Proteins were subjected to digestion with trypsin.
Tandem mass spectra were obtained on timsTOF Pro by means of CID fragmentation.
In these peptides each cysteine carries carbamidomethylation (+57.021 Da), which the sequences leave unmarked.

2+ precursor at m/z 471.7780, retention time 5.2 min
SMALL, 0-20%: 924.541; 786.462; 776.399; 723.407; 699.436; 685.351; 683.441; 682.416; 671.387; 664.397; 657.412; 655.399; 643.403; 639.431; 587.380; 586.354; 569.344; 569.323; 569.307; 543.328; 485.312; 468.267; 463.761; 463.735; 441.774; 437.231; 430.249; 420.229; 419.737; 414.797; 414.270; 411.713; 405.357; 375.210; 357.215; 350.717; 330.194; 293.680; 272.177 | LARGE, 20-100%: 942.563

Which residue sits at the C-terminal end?
The residue is arginine (R).

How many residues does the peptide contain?
It has 8 residues.

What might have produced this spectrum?
DKLTGRPR
Conf.: 0.98

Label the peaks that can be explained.
272.177 is y2 | 293.680 is y5++ | 357.215 is b3 | 414.270 is y7++ | 468.267 is y4-NH3 | 569.323 is y5-NH3 | 586.354 is y5 | 671.387 is b6 | 682.416 is y6-NH3 | 699.436 is y6 | 942.563 is precursor

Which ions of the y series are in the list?
y2, y5, y6 and y7.